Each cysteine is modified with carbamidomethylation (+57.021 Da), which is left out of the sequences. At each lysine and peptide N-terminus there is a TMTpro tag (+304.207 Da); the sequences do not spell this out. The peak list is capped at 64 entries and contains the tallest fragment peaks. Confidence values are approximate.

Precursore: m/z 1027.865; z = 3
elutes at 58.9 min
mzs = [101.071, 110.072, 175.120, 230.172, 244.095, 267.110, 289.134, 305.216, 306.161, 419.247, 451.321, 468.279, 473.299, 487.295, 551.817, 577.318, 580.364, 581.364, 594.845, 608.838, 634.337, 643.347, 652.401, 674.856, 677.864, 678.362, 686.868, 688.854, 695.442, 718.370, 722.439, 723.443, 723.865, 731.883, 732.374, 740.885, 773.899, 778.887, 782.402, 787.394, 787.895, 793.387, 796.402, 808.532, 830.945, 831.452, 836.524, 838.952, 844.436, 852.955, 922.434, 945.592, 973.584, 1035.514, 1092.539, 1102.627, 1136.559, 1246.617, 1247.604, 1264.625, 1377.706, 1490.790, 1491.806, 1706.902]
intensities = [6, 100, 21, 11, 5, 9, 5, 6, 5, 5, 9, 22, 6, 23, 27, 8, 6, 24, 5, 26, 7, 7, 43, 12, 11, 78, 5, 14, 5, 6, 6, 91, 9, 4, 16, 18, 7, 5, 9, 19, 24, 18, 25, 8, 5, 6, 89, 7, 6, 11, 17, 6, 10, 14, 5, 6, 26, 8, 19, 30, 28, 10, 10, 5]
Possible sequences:
1) YLAALHENCSQLIQTIEDTGTIMR (99%)
Modifications: only the fixed ones
Calculated monoisotopic mass: 3080.5595 Da
Share of listed intensity explained: 83%
Protein's organism: Mus musculus
Neutral mass: 3080.573 Da
Annotated peaks:
Q immonium: 101.071
H immonium: 110.072
y1: 175.120
int EN: 244.095
int HE: 267.110
y2-NH3: 289.134
cleaved tag: 305.216
y2: 306.161
y3: 419.247
b1: 468.279
b6++: 487.295
b7++: 551.817
y5: 577.318
b2: 581.364
b8++: 608.838
b3: 652.401
y6: 678.362
b9++: 688.854
a4: 695.442
b4: 723.443
b10++: 732.374
b11-H2O++: 787.394
b11-H2O++ iso1: 787.895
y7: 793.387
b11++: 796.402
a5: 808.532
b5: 836.524
b12-NH3++: 844.436
y8: 922.434
a6: 945.592
b6: 973.584
y9: 1035.514
b7: 1102.627
y10: 1136.559
y11-H2O: 1246.617
y11-NH3: 1247.604
y11: 1264.625
y12: 1377.706
y13: 1490.790
y13 iso1: 1491.806

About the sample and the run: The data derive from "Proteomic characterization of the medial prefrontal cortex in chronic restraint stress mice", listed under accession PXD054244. The sample derives from Mus musculus. Conditions of this sample: material: medial prefrontal cortex. Proteins were digested with trypsin. Acquired on Orbitrap Fusion Lumos.